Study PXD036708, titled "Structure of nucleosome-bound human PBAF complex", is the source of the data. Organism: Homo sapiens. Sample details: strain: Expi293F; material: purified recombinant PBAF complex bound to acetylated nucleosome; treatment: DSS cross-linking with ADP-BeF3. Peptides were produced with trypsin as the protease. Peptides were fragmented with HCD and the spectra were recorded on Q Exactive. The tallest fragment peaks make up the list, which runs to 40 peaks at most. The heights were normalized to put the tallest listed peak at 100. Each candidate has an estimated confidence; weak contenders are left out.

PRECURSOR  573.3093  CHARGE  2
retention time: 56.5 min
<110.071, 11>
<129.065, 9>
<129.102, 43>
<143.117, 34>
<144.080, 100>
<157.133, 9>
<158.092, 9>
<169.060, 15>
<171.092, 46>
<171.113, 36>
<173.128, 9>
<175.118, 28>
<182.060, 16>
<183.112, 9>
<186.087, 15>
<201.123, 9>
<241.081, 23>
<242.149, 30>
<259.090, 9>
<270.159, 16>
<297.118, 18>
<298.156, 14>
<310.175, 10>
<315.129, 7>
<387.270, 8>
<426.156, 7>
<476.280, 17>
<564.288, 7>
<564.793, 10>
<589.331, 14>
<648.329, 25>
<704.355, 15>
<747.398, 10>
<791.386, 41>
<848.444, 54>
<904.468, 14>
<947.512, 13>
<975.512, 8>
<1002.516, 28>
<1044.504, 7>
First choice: GLALSN[Deamidated]SDVIR
Reliability: confident, 99%
Formula: C48H84N14O18; Theoretical neutral mass: 1144.6088 Da; Precursor mass error: -4.1 ppm; Matched intensity: 31%; Bond coverage: 7 of 10; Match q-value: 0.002; Taxon: Homo sapiens; Observed mass: 1144.604 Da
Fragment annotation:
<110.071, 11> <?>
<129.065, 9> <?>
<129.102, 43> <?>
<143.117, 34> <a2+>
<144.080, 100> <?>
<157.133, 9> <?>
<158.092, 9> <y1-NH3+>
<169.060, 15> <?>
<171.092, 46> <?>
<171.113, 36> <b2+>
<173.128, 9> <?>
<175.118, 28> <y1+>
<182.060, 16> <?>
<183.112, 9> <?>
<186.087, 15> <?>
<201.123, 9> <?>
<241.081, 23> <?>
<242.149, 30> <b3+>
<259.090, 9> <?>
<270.159, 16> <?>
<297.118, 18> <?>
<298.156, 14> <?>
<310.175, 10> <?>
<315.129, 7> <?>
<387.270, 8> <y3+>
<426.156, 7> <?>
<476.280, 17> <?>
<564.288, 7> <?>
<564.793, 10> <parent-NH3++>
<589.331, 14> <y5+>
<648.329, 25> <?>
<704.355, 15> <y6+>
<747.398, 10> <?>
<791.386, 41> <y7+>
<848.444, 54> <?>
<904.468, 14> <y8+>
<947.512, 13> <?>
<975.512, 8> <y9+>
<1002.516, 28> <?>
<1044.504, 7> <?>